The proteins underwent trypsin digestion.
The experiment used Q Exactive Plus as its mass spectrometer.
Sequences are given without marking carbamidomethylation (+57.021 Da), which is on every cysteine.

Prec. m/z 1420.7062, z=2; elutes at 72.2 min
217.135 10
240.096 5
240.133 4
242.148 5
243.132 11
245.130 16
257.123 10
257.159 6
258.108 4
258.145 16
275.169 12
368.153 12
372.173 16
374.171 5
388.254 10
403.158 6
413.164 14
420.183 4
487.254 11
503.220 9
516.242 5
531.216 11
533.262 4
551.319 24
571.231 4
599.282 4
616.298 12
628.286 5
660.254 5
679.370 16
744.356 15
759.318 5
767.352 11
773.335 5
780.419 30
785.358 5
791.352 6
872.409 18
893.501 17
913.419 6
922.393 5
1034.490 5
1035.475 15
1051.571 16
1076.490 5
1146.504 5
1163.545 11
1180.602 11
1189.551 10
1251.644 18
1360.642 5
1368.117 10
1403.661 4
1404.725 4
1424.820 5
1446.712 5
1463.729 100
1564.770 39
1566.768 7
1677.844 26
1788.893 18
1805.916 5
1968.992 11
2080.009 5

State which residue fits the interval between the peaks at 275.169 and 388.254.
Gap: 113.085 | Match: leucine or isoleucine (L/I) | Residue mass: 113.084

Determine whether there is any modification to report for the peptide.
Nope.

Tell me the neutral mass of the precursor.
The m/z less the proton mass (1.00728), all multiplied by 2, is 2839.398 Da.

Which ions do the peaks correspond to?
- a2, 217.135
- internal EQ-H2O, 240.096
- internal QL, 242.148
- internal LE, 243.132
- b2, 245.130
- internal QQ, 257.123
- y2-H2O, 257.159
- internal EQ, 258.108
- y2-NH3, 258.145
- y2, 275.169
- internal LEE, 372.173
- internal MLE, 374.171
- y3, 388.254
- internal PDAE, 413.164
- internal QQY, 420.183
- b4, 487.254
- y4, 551.319
- internal PDAESA, 571.231
- b5, 616.298
- y5, 679.370
- b6, 744.356
- y6, 780.419
- b7, 872.409
- y7, 893.501
- b8, 1035.475
- y9, 1051.571
- b9-NH3, 1146.504
- b9, 1163.545
- y10, 1180.602
- y11, 1251.644
- b11-NH3, 1360.642
- y13-NH3, 1446.712
- y13, 1463.729
- y14, 1564.770
- y15, 1677.844
- y16-NH3, 1788.893
- y16, 1805.916
- y17, 1968.992
- y18-NH3, 2080.009

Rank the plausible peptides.
LMLEEQQYQLTPDAESALTQYIQK (high, 99%)

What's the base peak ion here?
The annotation at m/z 1463.729 is y13, which stands for the last 13 residues (PDAESALTQYIQK), charge 1+.

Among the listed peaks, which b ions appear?
b2, b4, b5, b6, b7, b8 and b9.